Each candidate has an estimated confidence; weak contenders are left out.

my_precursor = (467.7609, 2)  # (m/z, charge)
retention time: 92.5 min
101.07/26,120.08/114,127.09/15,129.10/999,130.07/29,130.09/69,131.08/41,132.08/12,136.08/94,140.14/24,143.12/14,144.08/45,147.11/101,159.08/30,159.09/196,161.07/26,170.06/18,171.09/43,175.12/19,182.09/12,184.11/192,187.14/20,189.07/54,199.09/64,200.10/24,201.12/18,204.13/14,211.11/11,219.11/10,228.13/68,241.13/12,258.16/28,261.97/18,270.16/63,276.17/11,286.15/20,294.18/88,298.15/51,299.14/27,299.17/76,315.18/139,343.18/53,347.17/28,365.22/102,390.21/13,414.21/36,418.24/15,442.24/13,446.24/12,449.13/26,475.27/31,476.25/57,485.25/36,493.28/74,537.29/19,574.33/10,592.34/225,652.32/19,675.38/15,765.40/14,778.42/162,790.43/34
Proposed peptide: [+57.0215]-VWVQAFK - good, 85%
Calculated monoisotopic mass: 933.5072 Da | Precursor error: +0.0 ppm | Matched intensity: 71% | Cleavages seen: 6 of 6 | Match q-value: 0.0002 | Taxon: Homo sapiens | Observed mass: 933.507 Da | Order not shown by the fragments: none
Fragment annotation:
m/z 101.07: immonium Q
m/z 120.08: immonium F
m/z 129.10: a1
m/z 130.09: y1-NH3
m/z 147.11: y1
m/z 159.09: immonium W
m/z 200.10: QA internal
m/z 219.11: AF internal
m/z 228.13: VQ internal
m/z 276.17: y2-H2O
m/z 286.15: WV internal
m/z 294.18: y2
m/z 299.17: VQA internal
m/z 315.18: a2
m/z 343.18: b2
m/z 347.17: QAF internal
m/z 365.22: y3
m/z 414.21: WVQ internal
m/z 442.24: b3
m/z 446.24: VQAF internal
m/z 475.27: y4-H2O
m/z 476.25: y4-NH3
m/z 485.25: WVQA internal
m/z 493.28: y4
m/z 592.34: y5
m/z 778.42: y6

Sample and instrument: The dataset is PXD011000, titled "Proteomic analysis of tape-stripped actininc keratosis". The sample analysed here came from Homo sapiens. The protease here was trypsin. Precursors were fragmented using HCD; instrument: Q Exactive.